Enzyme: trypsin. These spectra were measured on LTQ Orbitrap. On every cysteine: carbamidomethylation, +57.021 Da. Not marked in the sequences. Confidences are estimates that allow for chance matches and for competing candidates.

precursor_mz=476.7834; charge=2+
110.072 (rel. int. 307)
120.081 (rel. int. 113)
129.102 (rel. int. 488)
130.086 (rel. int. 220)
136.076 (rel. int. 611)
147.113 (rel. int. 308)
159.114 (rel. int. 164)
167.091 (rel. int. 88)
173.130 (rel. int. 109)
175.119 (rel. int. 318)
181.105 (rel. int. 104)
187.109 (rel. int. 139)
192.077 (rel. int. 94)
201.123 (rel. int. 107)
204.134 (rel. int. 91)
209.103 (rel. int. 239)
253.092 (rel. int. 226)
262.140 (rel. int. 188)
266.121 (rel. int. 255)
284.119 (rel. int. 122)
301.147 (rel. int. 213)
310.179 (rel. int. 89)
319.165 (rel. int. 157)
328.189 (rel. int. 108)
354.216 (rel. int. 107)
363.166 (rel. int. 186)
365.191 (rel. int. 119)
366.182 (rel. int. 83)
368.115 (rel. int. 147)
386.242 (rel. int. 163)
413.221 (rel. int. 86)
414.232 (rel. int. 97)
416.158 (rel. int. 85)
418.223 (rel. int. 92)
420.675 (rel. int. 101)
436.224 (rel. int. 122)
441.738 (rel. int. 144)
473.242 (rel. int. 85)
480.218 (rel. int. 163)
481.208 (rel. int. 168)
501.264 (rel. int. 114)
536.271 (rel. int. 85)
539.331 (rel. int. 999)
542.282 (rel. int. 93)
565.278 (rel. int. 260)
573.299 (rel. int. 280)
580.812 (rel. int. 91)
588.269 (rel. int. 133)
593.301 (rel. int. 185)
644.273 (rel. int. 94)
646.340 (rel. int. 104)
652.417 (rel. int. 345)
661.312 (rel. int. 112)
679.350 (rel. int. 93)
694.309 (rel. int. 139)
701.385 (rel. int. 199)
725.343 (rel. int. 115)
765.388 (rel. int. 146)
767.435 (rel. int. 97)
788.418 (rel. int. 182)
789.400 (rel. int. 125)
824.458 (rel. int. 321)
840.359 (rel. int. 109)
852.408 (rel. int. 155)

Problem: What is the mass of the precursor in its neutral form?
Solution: 951.552 Da; that is (m/z − 1.00728) times 2.

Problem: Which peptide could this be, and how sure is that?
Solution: KGDIPAPVR [almost certain]

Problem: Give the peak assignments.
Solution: y_1 = 175.119 | y_5 = 539.331 | y_6 = 652.417 | y_7 = 767.435 | y_8 = 824.458 | b_3 = 301.147 | b_4 = 414.232 | y_3-NH3 = 354.216 | b_3-NH3 = 284.119

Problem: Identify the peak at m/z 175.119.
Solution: That's y_1 at m/z 175.119, in other words the last residue (R), charge 1+.

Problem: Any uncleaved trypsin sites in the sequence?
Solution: 1 altogether: after K1.